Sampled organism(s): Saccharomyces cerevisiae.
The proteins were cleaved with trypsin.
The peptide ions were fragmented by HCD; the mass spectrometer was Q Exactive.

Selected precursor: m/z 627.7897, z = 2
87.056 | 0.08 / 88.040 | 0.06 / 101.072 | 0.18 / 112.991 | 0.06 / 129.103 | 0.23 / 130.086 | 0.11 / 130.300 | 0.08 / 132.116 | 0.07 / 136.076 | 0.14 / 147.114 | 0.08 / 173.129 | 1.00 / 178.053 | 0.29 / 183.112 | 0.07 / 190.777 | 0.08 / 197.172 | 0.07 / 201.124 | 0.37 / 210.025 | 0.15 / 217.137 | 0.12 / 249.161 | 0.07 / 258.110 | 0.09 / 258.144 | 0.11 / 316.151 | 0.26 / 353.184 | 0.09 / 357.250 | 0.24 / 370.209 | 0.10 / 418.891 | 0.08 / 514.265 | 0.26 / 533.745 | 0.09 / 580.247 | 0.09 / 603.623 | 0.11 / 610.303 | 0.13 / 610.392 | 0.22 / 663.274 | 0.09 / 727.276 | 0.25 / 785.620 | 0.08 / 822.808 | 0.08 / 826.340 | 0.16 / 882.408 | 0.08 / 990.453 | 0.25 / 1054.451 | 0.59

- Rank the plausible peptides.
  TVDLVM(+15.99)SC(+57.02)GEK (secure)

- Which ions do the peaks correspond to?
  y1 147.114, y5 580.247, y6 727.276, y7 826.340, y9 1054.451, b2 201.124, b3 316.151, y1-H2O 129.103, y1-NH3 130.086, y2-H2O 258.144, y6-CH4SO 663.274, y9-CH4SO 990.453, b2-H2O 183.112, a2 173.129, immonium D 88.040

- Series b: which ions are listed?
  b2 and b3.

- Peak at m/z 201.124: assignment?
  The ion observed at m/z 201.124 is b2. It represents the first 2 residues (TV), charge 1+.

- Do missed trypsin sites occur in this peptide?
  No missed sites.

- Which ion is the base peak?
  Ion a2 is the peak at m/z 173.129: the first 2 residues (TV), charge 1+, minus CO.